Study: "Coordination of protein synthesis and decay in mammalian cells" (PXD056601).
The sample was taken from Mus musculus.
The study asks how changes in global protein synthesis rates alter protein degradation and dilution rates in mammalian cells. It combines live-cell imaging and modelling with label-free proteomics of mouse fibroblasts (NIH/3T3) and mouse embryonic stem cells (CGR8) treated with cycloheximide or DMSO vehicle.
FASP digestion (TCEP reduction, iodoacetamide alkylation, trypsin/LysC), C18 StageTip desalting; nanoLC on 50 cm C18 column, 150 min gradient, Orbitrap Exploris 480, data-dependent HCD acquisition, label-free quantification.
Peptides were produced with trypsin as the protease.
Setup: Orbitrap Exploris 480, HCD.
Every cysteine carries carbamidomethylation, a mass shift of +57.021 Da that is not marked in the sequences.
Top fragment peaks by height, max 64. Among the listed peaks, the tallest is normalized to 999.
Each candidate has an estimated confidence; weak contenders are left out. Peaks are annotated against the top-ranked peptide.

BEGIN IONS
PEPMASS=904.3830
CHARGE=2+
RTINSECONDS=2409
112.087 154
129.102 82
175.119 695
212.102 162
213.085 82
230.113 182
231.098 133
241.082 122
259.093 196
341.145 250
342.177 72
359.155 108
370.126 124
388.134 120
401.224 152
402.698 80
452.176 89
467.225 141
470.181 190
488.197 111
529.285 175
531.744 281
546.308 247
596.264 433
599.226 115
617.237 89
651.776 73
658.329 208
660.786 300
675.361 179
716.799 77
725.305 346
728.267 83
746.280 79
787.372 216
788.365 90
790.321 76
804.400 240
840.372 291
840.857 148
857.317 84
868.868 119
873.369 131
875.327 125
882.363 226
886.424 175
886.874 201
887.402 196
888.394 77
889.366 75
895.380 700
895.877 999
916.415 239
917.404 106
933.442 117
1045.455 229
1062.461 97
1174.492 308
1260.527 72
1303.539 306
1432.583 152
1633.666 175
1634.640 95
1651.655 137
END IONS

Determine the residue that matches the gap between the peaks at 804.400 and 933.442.
Observed 129.042, residue mass 129.043, matched to glutamate (E).

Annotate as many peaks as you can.
175.119	y(1)
546.308	y(4)
675.361	y(5)
804.400	y(6)
933.442	y(7)
467.225	y(7) 2+
1062.461	y(8)
531.744	y(8) 2+
596.264	y(9) 2+
660.786	y(10) 2+
725.305	y(11) 2+
868.868	y(14) 2+
230.113	b(3)
359.155	b(4)
488.197	b(5)
617.237	b(6)
746.280	b(7)
875.327	b(8)
1633.666	b(14)
401.224	y(3)-NH3
529.285	y(4)-NH3
658.329	y(5)-NH3
787.372	y(6)-NH3
916.415	y(7)-NH3
1045.455	y(8)-NH3
1174.492	y(9)-NH3
1303.539	y(10)-NH3
651.776	y(10)-H2O 2+
1432.583	y(11)-NH3
716.799	y(11)-NH3 2+
212.102	b(3)-H2O
341.145	b(4)-H2O
470.181	b(5)-H2O
599.226	b(6)-H2O
728.267	b(7)-H2O
857.317	b(8)-H2O
895.380	precursor-H2O 2+
895.877	precursor-NH3 2+
213.085	TE-H2O internal
231.098	TE internal
241.082	EE-H2O internal
259.093	EE internal
370.126	EEE-H2O internal
388.134	EEE internal
112.087	imm(R-NH3)

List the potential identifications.
AGTEEEEEEEEQSRR [99%]

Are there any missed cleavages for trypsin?
Missed after R14; count 1.

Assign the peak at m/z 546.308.
It is y(4) at m/z 546.308: the last 4 residues (QSRR), charge 1+.

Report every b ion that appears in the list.
b3, b4, b5, b6, b7, b8 and b14.

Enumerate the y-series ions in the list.
y1, y4, y5, y6, y7, y8, y9, y10, y11 and y14.